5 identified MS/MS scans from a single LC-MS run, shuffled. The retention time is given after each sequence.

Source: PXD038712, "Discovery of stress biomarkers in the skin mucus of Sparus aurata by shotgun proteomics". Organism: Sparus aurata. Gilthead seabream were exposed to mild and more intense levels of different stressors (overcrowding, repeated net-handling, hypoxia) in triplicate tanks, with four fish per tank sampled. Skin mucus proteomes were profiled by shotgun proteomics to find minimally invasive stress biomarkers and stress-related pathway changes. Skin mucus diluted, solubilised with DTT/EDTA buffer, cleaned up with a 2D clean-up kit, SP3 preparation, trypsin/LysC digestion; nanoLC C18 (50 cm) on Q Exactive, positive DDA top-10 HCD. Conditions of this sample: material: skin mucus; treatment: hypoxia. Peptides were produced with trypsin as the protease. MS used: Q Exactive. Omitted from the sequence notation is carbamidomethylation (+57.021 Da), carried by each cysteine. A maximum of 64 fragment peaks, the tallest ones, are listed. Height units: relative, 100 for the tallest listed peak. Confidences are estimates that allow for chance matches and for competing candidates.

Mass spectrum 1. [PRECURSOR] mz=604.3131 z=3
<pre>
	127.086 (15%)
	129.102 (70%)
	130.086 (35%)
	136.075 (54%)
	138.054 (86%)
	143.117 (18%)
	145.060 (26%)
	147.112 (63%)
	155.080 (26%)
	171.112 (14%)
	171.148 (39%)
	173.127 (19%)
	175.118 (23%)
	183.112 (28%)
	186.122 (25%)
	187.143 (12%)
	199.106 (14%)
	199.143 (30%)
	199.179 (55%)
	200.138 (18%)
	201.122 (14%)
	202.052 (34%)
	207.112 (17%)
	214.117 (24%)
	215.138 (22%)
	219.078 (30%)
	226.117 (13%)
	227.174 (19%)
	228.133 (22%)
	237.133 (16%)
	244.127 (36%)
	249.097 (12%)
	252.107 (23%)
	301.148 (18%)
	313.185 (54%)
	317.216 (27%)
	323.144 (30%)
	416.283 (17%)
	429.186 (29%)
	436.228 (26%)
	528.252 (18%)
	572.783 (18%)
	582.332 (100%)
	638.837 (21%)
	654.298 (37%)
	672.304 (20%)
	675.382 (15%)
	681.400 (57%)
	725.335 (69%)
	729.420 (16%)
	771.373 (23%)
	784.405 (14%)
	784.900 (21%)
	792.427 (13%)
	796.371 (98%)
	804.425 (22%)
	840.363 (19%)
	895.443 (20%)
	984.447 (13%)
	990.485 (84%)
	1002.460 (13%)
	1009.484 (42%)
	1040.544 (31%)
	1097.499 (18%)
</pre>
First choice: SGVYQHVSGSQVGGHAIK
Confidence in the match: near certain
Alternative assignments: n/a
Ions assigned:
<pre>
	127.086 (15%) none
	129.102 (70%) y(1)-H2O
	130.086 (35%) y(1)-NH3
	136.075 (54%) immonium Y
	138.054 (86%) none
	143.117 (18%) none
	145.060 (26%) b(2)
	147.112 (63%) y(1)
	155.080 (26%) none
	171.112 (14%) none
	171.148 (39%) none
	173.127 (19%) none
	175.118 (23%) none
	183.112 (28%) none
	186.122 (25%) none
	187.143 (12%) none
	199.106 (14%) none
	199.143 (30%) none
	199.179 (55%) none
	200.138 (18%) none
	201.122 (14%) none
	202.052 (34%) none
	207.112 (17%) none
	214.117 (24%) internal-VGG
	215.138 (22%) none
	219.078 (30%) none
	226.117 (13%) b(3)-H2O
	227.174 (19%) none
	228.133 (22%) none
	237.133 (16%) none
	244.127 (36%) b(3)
	249.097 (12%) none
	252.107 (23%) internal-GGH
	301.148 (18%) none
	313.185 (54%) none
	317.216 (27%) none
	323.144 (30%) internal-GGHA
	416.283 (17%) none
	429.186 (29%) internal-YQH
	436.228 (26%) none
	528.252 (18%) internal-VYQH
	572.783 (18%) none
	582.332 (100%) y(6)
	638.837 (21%) y(13)²⁺
	654.298 (37%) b(6)-H2O
	672.304 (20%) b(6)
	675.382 (15%) none
	681.400 (57%) y(7)
	725.335 (69%) none
	729.420 (16%) none
	771.373 (23%) b(7)
	784.405 (14%) y(15)²⁺
	784.900 (21%) y(15)²⁺ 13C
	792.427 (13%) y(8)-NH3
	796.371 (98%) none
	804.425 (22%) none
	840.363 (19%) none
	895.443 (20%) none
	984.447 (13%) b(10)-H2O
	990.485 (84%) none
	1002.460 (13%) b(10)
	1009.484 (42%) none
	1040.544 (31%) y(11)
	1097.499 (18%) none
</pre>
Another precursor seems to contribute: AM(ox)GEECVVGIK (2+, m/z 604.79): b(2) (219.078), y(3) (317.216), y(4) (416.283), y(6) (675.382), y(7) (804.425), y(9) (990.485)
RT (min): 55.5

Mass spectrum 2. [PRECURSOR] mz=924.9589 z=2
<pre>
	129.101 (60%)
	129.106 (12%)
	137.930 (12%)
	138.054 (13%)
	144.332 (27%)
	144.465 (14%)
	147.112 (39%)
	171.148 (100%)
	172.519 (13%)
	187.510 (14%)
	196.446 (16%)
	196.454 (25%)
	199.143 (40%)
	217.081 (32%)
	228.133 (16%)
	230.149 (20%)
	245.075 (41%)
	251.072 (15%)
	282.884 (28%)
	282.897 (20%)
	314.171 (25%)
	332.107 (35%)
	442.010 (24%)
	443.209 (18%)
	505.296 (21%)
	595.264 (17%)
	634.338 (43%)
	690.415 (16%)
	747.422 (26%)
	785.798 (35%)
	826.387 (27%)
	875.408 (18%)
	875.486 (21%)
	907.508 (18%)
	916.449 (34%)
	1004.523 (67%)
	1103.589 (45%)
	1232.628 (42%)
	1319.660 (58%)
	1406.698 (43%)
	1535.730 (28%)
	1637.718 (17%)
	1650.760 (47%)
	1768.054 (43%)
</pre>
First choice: VVDESSEVEQIEETKK
Confidence in the match: near certain
Alternative assignments: n/a
Ions assigned:
<pre>
	129.101 (60%) y(1)-H2O
	129.106 (12%) none
	137.930 (12%) none
	138.054 (13%) none
	144.332 (27%) none
	144.465 (14%) none
	147.112 (39%) y(1)
	171.148 (100%) a(2)
	172.519 (13%) none
	187.510 (14%) none
	196.446 (16%) none
	196.454 (25%) none
	199.143 (40%) b(2)
	217.081 (32%) internal-ES
	228.133 (16%) none
	230.149 (20%) internal-TK
	245.075 (41%) internal-DE
	251.072 (15%) none
	282.884 (28%) none
	282.897 (20%) none
	314.171 (25%) b(3)
	332.107 (35%) internal-DES
	442.010 (24%) none
	443.209 (18%) b(4)
	505.296 (21%) y(4)
	595.264 (17%) none
	634.338 (43%) y(5)
	690.415 (16%) none
	747.422 (26%) y(6)
	785.798 (35%) none
	826.387 (27%) none
	875.408 (18%) y(15)²⁺
	875.486 (21%) y(7)
	907.508 (18%) none
	916.449 (34%) parent-NH3²⁺
	1004.523 (67%) y(8)
	1103.589 (45%) y(9)
	1232.628 (42%) y(10)
	1319.660 (58%) y(11)
	1406.698 (43%) y(12)
	1535.730 (28%) y(13)
	1637.718 (17%) none
	1650.760 (47%) y(14)
	1768.054 (43%) none
</pre>
RT (min): 52.5

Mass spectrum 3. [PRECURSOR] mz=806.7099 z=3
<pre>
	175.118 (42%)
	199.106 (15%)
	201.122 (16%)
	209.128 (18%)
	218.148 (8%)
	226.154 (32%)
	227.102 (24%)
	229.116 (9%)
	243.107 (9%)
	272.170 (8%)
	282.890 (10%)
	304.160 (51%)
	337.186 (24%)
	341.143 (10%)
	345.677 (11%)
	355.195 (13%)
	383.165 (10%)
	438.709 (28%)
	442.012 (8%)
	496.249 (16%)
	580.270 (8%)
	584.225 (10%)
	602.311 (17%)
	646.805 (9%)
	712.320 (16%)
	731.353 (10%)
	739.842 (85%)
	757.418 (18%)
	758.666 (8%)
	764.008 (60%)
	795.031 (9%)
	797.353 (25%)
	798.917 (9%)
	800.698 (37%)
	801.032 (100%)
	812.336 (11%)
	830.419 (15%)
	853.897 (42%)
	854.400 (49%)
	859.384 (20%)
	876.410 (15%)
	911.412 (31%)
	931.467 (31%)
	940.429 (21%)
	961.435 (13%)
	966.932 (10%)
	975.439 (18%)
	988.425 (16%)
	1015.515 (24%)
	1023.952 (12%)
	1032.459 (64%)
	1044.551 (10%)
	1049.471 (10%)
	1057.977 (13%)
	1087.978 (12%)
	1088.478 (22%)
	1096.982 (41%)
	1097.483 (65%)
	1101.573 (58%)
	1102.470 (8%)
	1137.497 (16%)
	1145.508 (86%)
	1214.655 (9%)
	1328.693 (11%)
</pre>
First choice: KPENQDIDWSSIEGETREER
Confidence in the match: near certain
Alternative assignments: n/a
Ions assigned:
<pre>
	175.118 (42%) y(1)
	199.106 (15%) internal-PE-CO
	201.122 (16%) internal-SI
	209.128 (18%) b(2)-NH3
	218.148 (8%) none
	226.154 (32%) b(2)
	227.102 (24%) internal-PE
	229.116 (9%) internal-DI
	243.107 (9%) internal-NQ
	272.170 (8%) none
	282.890 (10%) none
	304.160 (51%) y(2)
	337.186 (24%) b(3)-H2O
	341.143 (10%) internal-PEN
	345.677 (11%) y(5)²⁺
	355.195 (13%) b(3)
	383.165 (10%) none
	438.709 (28%) y(7)²⁺
	442.012 (8%) none
	496.249 (16%) none
	580.270 (8%) b(5)-NH3
	584.225 (10%) internal-PENQD
	602.311 (17%) none
	646.805 (9%) y(11)²⁺
	712.320 (16%) b(6)
	731.353 (10%) none
	739.842 (85%) y(12)²⁺
	757.418 (18%) none
	758.666 (8%) none
	764.008 (60%) y(19)³⁺
	795.031 (9%) none
	797.353 (25%) y(13)²⁺
	798.917 (9%) none
	800.698 (37%) parent-H2O³⁺
	801.032 (100%) parent-NH3³⁺
	812.336 (11%) none
	830.419 (15%) none
	853.897 (42%) y(14)²⁺
	854.400 (49%) y(14)²⁺ 13C
	859.384 (20%) y(7)-NH3
	876.410 (15%) y(7)
	911.412 (31%) y(15)²⁺
	931.467 (31%) none
	940.429 (21%) b(8)
	961.435 (13%) none
	966.932 (10%) y(16)-NH3²⁺
	975.439 (18%) y(16)²⁺
	988.425 (16%) y(8)-NH3
	1015.515 (24%) none
	1023.952 (12%) y(17)-NH3²⁺
	1032.459 (64%) y(17)²⁺
	1044.551 (10%) none
	1049.471 (10%) b(18)-NH3²⁺
	1057.977 (13%) b(18)²⁺
	1087.978 (12%) y(18)-H2O²⁺
	1088.478 (22%) y(18)-H2O²⁺ 13C
	1096.982 (41%) y(18)²⁺
	1097.483 (65%) y(18)²⁺ 13C
	1101.573 (58%) none
	1102.470 (8%) none
	1137.497 (16%) none
	1145.508 (86%) y(19)²⁺
	1214.655 (9%) none
	1328.693 (11%) none
</pre>
RT (min): 73.4

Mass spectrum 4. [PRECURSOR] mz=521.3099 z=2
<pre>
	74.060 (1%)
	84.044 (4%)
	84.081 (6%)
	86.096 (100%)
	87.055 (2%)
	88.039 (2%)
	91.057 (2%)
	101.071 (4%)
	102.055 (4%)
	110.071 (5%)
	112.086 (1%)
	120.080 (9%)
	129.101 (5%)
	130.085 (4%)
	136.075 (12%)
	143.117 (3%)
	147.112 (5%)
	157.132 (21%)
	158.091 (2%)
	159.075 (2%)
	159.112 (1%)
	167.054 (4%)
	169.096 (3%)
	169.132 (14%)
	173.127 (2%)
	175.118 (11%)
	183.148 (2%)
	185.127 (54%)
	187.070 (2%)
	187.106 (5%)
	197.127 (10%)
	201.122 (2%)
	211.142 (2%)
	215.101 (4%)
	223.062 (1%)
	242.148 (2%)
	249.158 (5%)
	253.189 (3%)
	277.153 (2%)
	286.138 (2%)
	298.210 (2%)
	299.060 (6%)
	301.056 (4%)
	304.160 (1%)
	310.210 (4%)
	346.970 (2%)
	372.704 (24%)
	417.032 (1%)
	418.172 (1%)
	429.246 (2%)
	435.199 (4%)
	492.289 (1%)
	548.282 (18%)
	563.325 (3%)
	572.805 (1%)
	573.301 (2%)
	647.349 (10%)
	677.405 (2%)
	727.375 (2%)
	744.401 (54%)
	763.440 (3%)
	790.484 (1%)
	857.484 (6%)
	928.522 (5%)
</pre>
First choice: IALPVLMER
Confidence in the match: near certain
Alternative assignments: n/a
Ions assigned:
<pre>
	74.060 (1%) none
	84.044 (4%) immonium E-H2O
	84.081 (6%) none
	86.096 (100%) immonium L/I
	87.055 (2%) none
	88.039 (2%) none
	91.057 (2%) none
	101.071 (4%) none
	102.055 (4%) immonium E
	110.071 (5%) none
	112.086 (1%) immonium R-NH3
	120.080 (9%) none
	129.101 (5%) none
	130.085 (4%) none
	136.075 (12%) none
	143.117 (3%) none
	147.112 (5%) none
	157.132 (21%) a(2)
	158.091 (2%) y(1)-NH3
	159.075 (2%) none
	159.112 (1%) none
	167.054 (4%) none
	169.096 (3%) none
	169.132 (14%) internal-PV-CO
	173.127 (2%) none
	175.118 (11%) y(1)
	183.148 (2%) internal-LP-CO
	185.127 (54%) b(2)
	187.070 (2%) none
	187.106 (5%) none
	197.127 (10%) internal-PV
	201.122 (2%) none
	211.142 (2%) internal-LP
	215.101 (4%) none
	223.062 (1%) none
	242.148 (2%) none
	249.158 (5%) none
	253.189 (3%) none
	277.153 (2%) none
	286.138 (2%) none
	298.210 (2%) b(3)
	299.060 (6%) none
	301.056 (4%) none
	304.160 (1%) y(2)
	310.210 (4%) internal-LPV
	346.970 (2%) none
	372.704 (24%) y(6)²⁺
	417.032 (1%) none
	418.172 (1%) y(3)-NH3
	429.246 (2%) y(7)²⁺
	435.199 (4%) y(3)
	492.289 (1%) none
	548.282 (18%) y(4)
	563.325 (3%) none
	572.805 (1%) none
	573.301 (2%) none
	647.349 (10%) y(5)
	677.405 (2%) none
	727.375 (2%) y(6)-NH3
	744.401 (54%) y(6)
	763.440 (3%) none
	790.484 (1%) none
	857.484 (6%) y(7)
	928.522 (5%) y(8)
</pre>
RT (min): 108.2

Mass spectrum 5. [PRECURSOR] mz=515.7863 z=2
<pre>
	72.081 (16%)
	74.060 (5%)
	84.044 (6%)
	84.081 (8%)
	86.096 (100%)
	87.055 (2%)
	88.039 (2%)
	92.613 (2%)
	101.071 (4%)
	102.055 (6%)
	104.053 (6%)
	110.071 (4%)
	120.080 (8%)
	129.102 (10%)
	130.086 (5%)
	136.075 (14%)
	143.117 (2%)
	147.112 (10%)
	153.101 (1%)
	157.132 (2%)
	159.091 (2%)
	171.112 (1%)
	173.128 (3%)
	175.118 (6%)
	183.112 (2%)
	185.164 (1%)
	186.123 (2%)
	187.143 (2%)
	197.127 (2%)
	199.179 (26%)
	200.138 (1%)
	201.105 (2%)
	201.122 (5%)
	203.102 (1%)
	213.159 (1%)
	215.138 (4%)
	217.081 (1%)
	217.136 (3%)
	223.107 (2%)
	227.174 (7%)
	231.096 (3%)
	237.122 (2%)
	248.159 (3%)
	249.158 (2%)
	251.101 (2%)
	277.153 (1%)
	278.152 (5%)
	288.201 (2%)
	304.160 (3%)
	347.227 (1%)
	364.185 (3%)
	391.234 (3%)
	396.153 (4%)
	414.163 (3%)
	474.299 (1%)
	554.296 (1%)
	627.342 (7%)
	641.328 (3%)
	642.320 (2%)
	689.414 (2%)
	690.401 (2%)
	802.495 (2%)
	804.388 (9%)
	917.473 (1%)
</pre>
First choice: LLYSYLMK
Confidence in the match: near certain
Alternative assignments: n/a
Ions assigned:
<pre>
	72.081 (16%) none
	74.060 (5%) none
	84.044 (6%) none
	84.081 (8%) immonium K-NH3
	86.096 (100%) immonium L/I
	87.055 (2%) none
	88.039 (2%) none
	92.613 (2%) none
	101.071 (4%) none
	102.055 (6%) none
	104.053 (6%) immonium M
	110.071 (4%) none
	120.080 (8%) none
	129.102 (10%) y(1)-H2O
	130.086 (5%) y(1)-NH3
	136.075 (14%) immonium Y
	143.117 (2%) none
	147.112 (10%) y(1)
	153.101 (1%) none
	157.132 (2%) none
	159.091 (2%) none
	171.112 (1%) none
	173.128 (3%) none
	175.118 (6%) none
	183.112 (2%) none
	185.164 (1%) none
	186.123 (2%) none
	187.143 (2%) none
	197.127 (2%) none
	199.179 (26%) a(2)
	200.138 (1%) none
	201.105 (2%) none
	201.122 (5%) none
	203.102 (1%) none
	213.159 (1%) none
	215.138 (4%) none
	217.081 (1%) none
	217.136 (3%) none
	223.107 (2%) internal-YS-CO
	227.174 (7%) b(2)
	231.096 (3%) none
	237.122 (2%) none
	248.159 (3%) none
	249.158 (2%) internal-LY-CO
	251.101 (2%) internal-YS
	277.153 (1%) internal-LY
	278.152 (5%) y(2)
	288.201 (2%) none
	304.160 (3%) none
	347.227 (1%) none
	364.185 (3%) internal-LYS
	391.234 (3%) y(3)
	396.153 (4%) internal-YSY-H2O
	414.163 (3%) internal-YSY
	474.299 (1%) none
	554.296 (1%) y(4)
	627.342 (7%) none
	641.328 (3%) y(5)
	642.320 (2%) none
	689.414 (2%) none
	690.401 (2%) none
	802.495 (2%) none
	804.388 (9%) y(6)
	917.473 (1%) y(7)
</pre>
RT (min): 103.6